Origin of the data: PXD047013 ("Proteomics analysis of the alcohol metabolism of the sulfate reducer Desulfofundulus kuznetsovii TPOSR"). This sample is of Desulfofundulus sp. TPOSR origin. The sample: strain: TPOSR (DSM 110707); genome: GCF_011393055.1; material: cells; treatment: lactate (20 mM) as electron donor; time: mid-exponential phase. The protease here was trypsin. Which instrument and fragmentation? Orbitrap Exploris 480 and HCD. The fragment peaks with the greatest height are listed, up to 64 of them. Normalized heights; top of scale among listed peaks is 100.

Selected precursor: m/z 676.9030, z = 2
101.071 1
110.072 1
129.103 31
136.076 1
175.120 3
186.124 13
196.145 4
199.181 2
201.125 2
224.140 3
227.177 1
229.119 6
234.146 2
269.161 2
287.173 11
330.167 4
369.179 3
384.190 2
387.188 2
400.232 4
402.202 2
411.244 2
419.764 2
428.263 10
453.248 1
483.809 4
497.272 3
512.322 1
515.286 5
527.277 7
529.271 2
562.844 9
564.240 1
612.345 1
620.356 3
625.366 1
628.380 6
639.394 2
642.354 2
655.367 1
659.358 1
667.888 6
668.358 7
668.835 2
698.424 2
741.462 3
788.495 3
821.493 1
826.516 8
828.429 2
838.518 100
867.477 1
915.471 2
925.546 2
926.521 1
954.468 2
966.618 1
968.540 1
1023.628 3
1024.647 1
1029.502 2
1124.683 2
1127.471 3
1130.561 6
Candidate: IDTGKPITVPVGR (prob. 99%)
Modified residues: none
Chemical formula: C60H105N17O18
Mass error: +6.7 ppm
Intensity explained: 65%
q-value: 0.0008
From protein: ATP synthase subunit beta (atpD, A0A1M6HP77)
Observed mass: 1351.791 Da
Termini: one end was not made by the enzyme
Peak annotations: 175.120 is y1, 186.124 is int. GK, 201.125 is a2, 229.119 is b2, 269.161 is int. TGK-H2O, 287.173 is int. TGK, 330.167 is b3, 369.179 is b4-H2O, 387.188 is b4, 402.202 is int. DTGK, 411.244 is y8-NH3^2, 419.764 is y8^2, 428.263 is y4, 483.809 is y9^2, 497.272 is b5-H2O, 512.322 is y10^2, 515.286 is b5, 562.844 is y11^2, 612.345 is b6, 620.356 is y12^2, 628.380 is y6, 667.888 is parent-H2O^2, 741.462 is y7, 821.493 is y8-NH3, 838.518 is y8, 925.546 is b9, 966.618 is y9, 1023.628 is y10, 1124.683 is y11